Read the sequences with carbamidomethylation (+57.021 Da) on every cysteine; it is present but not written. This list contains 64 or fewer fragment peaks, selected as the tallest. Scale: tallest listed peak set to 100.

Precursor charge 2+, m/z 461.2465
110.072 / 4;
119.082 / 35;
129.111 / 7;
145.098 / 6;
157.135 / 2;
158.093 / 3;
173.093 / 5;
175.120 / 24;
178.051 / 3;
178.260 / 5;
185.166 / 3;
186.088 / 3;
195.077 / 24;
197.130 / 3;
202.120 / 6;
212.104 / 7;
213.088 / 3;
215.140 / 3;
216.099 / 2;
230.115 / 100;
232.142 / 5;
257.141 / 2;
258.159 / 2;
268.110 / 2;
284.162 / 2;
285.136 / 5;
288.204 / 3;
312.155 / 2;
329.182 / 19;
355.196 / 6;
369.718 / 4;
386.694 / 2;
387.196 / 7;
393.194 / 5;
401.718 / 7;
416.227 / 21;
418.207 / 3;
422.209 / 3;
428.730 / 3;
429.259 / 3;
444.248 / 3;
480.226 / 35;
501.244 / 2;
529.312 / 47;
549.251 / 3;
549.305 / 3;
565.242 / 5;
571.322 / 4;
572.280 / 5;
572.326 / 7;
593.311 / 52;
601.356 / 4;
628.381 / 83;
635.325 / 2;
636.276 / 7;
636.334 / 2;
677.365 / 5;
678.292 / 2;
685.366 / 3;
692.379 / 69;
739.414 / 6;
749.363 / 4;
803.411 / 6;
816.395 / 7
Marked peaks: 175.12 -> y1; 393.19 -> y3; 480.23 -> y4; 593.31 -> y5; 692.38 -> y6; 230.12 -> b2; 329.18 -> b3; 158.09 -> y1-NH3; 258.16 -> y2-CH4SO; 416.23 -> y4-CH4SO; 529.31 -> y5-CH4SO; 628.38 -> y6-CH4SO; 803.41 -> y7-NH3; 401.72 -> y7-H2O(2+); 212.10 -> b2-H2O; 213.09 -> b2-NH3; 312.16 -> b3-NH3; 202.12 -> a2
Hits:
1. TQVISAM[Oxidation]R, almost certain
Chemical formula: C37H68N12O13S | Precursor mass error: +3.8 ppm | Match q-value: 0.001 | Protein: Aspartate--tRNA(Asp/Asn) ligase (aspS, Q2KA36) | Protein positions: 152-159 | Organism: Rhizobium etli | Neutral mass: 920.478 Da | Order taken from the database: T1-Q2, A6-M7

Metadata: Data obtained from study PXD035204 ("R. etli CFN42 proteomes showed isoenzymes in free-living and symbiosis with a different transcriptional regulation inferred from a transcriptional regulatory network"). Source organism: Rhizobium etli CFN 42. The sample: strain: CFN42; material: bacteroids from root nodules; setting: symbiosis with Phaseolus vulgaris; time: 18 days post-inoculation. The sample was digested using trypsin. Note that the data were acquired on LTQ with HCD fragmentation.